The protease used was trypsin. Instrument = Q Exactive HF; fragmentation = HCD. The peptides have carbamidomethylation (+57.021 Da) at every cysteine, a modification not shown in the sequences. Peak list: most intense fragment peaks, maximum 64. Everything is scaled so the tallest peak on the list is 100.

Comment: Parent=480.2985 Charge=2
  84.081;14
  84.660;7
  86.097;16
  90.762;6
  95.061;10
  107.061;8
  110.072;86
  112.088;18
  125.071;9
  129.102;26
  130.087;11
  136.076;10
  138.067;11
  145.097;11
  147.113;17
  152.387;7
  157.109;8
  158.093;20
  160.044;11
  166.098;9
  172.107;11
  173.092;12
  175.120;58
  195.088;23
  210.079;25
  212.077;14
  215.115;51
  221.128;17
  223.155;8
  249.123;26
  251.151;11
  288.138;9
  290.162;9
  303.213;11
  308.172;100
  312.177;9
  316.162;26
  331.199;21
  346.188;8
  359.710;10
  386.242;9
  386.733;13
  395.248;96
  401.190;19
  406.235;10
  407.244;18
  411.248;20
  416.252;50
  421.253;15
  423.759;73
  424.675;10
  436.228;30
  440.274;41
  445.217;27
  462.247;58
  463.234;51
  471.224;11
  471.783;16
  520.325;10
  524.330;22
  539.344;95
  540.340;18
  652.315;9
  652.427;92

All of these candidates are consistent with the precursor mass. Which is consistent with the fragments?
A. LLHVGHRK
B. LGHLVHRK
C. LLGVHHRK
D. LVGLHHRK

LGHLVHRK, candidate B.

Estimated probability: 0.99
Assigned peaks: imm. K-NH3 = 84.081; imm. L/I = 86.097; imm. H = 110.072; imm. R-NH3 = 112.088; y1-H2O+ = 129.102; y1-NH3+ = 130.087; y1+ = 147.113; internal GH = 195.088; internal HL-CO = 223.155; internal HL = 251.151; b3-H2O+ = 290.162; y2+ = 303.213; b3+ = 308.172; y6-NH3++ = 386.733; y6++ = 395.248; b7++ = 407.244; b4+ = 421.253; y7++ = 423.759; y3+ = 440.274; prec-NH3++ = 471.783; b5+ = 520.325; y4+ = 539.344; y5+ = 652.427